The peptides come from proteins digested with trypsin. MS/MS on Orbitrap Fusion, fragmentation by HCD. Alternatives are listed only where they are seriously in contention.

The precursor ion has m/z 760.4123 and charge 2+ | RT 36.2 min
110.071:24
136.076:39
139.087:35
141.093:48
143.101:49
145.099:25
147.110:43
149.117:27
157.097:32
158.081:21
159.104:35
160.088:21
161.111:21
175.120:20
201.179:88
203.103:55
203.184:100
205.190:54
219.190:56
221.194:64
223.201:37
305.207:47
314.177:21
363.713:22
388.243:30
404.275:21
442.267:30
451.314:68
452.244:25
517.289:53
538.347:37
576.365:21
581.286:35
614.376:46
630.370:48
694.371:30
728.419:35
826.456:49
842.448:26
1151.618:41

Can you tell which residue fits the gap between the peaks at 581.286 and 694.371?
The separation is 113.085, consistent with leucine or isoleucine (L/I) at residue mass 113.084.

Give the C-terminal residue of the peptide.
Lysine (K).

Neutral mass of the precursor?
It comes to 1518.810 Da, via (m/z − 1.00728) × 2.

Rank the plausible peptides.
(+304.21)-M(+15.99)ELPDYK(+304.21) [99%]

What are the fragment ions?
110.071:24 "n/a"
136.076:39 "imm Y"
139.087:35 "n/a"
141.093:48 "n/a"
143.101:49 "n/a"
145.099:25 "n/a"
147.110:43 "n/a"
149.117:27 "n/a"
157.097:32 "n/a"
158.081:21 "n/a"
159.104:35 "n/a"
160.088:21 "n/a"
161.111:21 "n/a"
175.120:20 "n/a"
201.179:88 "n/a"
203.103:55 "n/a"
203.184:100 "n/a"
205.190:54 "n/a"
219.190:56 "n/a"
221.194:64 "n/a"
223.201:37 "n/a"
305.207:47 "n/a"
314.177:21 "n/a"
363.713:22 "n/a"
388.243:30 "n/a"
404.275:21 "n/a"
442.267:30 "n/a"
451.314:68 "y1"
452.244:25 "b1"
517.289:53 "b2-CH4SO"
538.347:37 "n/a"
576.365:21 "n/a"
581.286:35 "b2"
614.376:46 "y2"
630.370:48 "b3-CH4SO"
694.371:30 "b3"
728.419:35 "n/a"
826.456:49 "y4"
842.448:26 "b5-CH4SO"
1151.618:41 "n/a"